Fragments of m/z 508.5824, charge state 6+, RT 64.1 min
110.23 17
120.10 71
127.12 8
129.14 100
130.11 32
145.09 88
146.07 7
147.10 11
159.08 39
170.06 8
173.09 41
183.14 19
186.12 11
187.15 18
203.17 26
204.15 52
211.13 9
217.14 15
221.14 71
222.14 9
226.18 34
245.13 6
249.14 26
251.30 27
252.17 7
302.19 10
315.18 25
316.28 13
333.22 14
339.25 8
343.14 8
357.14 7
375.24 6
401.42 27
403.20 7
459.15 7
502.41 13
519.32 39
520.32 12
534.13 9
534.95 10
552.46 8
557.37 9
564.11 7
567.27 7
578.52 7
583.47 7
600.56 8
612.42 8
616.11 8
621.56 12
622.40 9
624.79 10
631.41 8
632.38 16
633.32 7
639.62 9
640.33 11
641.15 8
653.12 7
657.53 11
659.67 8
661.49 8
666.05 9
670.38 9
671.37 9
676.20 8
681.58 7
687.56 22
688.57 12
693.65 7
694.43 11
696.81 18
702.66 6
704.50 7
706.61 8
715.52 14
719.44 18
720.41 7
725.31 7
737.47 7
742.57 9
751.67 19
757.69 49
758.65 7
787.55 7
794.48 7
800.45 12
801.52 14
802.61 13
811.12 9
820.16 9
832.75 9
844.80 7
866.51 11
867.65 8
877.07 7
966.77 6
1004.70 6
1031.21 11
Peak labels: 147.10: y1 +K, 204.15: y2 +G, 333.22: y3 +E, 519.32: y4 +W, 632.38: y5 +I, 719.44: y6 +S, 866.51: y7 +F, 621.56: y10²⁺ +HTH, 715.52: y12²⁺ +GM, 787.55: y14²⁺ +GS, 757.69: y20³⁺, 832.75: y22³⁺ +PK, 173.09: b2 +TA, 737.47: b13²⁺, 129.14: y1-H2O, 186.12: y2-H2O, 187.15: y2-NH3, 315.18: y3-H2O, 403.20: b4-H2O, 145.09: a2, 110.23: imm. H, 120.10: imm. F, 159.08: imm. W, 520.32: y4+i, 633.32: y5+i, 720.41: y6+i
Peptide matches: {"TATFMPKPIKEDNGSGMHTHFSIWEGK": "99%"}
Modified residues: none; Chemical formula: C136H204N36O40S2; Calculated mass: 3045.4477 Da; Explained intensity: 45%; Backbone bonds with an ion: 13 of 26; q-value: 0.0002; Protein match: Glutamine synthetase (glnA, A0A147HXR5); Observed mass: 3045.451 Da

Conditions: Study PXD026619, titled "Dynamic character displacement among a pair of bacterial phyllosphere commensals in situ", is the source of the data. Species listed for the study: Rhizobium sp. Leaf68 and Sphingomonas sp. Leaf257. Peptides were produced with trypsin as the protease. Measured on Orbitrap Fusion (HCD). Expect fragment mass errors of up to 0.5 m/z.